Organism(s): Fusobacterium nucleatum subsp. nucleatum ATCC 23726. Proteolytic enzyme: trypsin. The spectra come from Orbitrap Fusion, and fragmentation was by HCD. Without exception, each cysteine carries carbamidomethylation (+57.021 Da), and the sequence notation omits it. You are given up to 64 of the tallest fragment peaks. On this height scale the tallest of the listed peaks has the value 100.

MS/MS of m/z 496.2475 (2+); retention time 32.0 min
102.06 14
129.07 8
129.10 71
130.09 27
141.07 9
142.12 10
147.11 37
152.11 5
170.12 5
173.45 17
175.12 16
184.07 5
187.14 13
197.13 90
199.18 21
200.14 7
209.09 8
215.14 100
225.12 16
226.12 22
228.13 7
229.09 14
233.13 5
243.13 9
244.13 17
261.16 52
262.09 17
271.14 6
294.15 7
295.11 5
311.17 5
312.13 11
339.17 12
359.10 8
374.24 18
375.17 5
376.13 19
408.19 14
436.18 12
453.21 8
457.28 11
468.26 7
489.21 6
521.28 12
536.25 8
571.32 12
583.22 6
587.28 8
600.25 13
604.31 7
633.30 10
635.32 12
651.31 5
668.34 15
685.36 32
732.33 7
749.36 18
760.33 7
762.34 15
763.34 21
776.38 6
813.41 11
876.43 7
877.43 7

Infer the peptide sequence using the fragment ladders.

Converting the precursor at m/z 496.2475 (2+) to neutral mass gives 990.480 Da.

Start at 19.018 (water plus a proton) and follow the y series from the C-terminus:
y1 147.11: +128.09 = K
y2 261.16: +114.05 = N
y3 374.24: +113.08 = L/I
y4 521.28: +147.04 = M(+15.99)
y5 635.32: +114.04 = N
y6 749.36: +114.04 = N
Last y ion to whole peptide (MH+): 242.13 = a mass that would fit E + L/I, or K + N

Combined: <gap 242.13>NNM(+15.99)LNK. These steps give only the mass of each gap. Leu and Ile weigh the same, so both are written L.

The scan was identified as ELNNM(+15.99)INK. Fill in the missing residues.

242.13 = EL (calculated 242.127)
Whole peptide: calculated 990.480 Da, measured 990.480.

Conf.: 0.99
Interpreted peaks: y1 at 147.11; y2 at 261.16; y3 at 374.24; y4 at 521.28; y5 at 635.32; y6 at 749.36; b2 at 243.13; y1-H2O at 129.10; y1-NH3 at 130.09; y2-NH3 at 244.13; y4-CH4SO at 457.28; y5-CH4SO at 571.32; y6-CH4SO at 685.36; y6-NH3 at 732.33; b2-H2O at 225.12; b3-H2O at 339.17; b4-H2O at 453.21; b5-H2O at 600.25; a1 at 102.06; a2 at 215.14; internal NM(+15.99)I at 375.17; internal NNM(+15.99) at 376.13; internal LNNM(+15.99) at 489.21